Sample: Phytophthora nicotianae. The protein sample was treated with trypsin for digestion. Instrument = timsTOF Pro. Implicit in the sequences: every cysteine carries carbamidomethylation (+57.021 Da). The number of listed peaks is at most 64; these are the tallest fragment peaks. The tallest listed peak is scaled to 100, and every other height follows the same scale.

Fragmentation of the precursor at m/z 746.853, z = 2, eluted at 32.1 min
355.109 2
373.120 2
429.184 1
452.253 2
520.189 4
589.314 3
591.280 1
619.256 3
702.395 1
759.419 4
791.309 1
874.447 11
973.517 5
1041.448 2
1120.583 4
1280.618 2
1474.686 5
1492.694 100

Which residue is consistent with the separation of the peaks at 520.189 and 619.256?
It works out to 99.067, which fits valine (V) (residue mass 99.068).

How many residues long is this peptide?
13 residues in total.

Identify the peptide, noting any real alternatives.
#1 [Gln->pyro-Glu]-QTCFVDGLHFSAK (confident)

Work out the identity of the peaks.
m/z 355.109: b3-H2O
m/z 373.120: b3
m/z 452.253: y4
m/z 520.189: b4
m/z 589.314: y5
m/z 619.256: b5
m/z 702.395: y6
m/z 759.419: y7
m/z 791.309: b7
m/z 874.447: y8
m/z 973.517: y9
m/z 1041.448: b9
m/z 1120.583: y10
m/z 1280.618: y11
m/z 1492.694: prec

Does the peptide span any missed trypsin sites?
Count: 0.

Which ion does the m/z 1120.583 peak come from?
At m/z 1120.583: y10, corresponding to the last 10 residues (FVDGLHFSAK), charge 1+.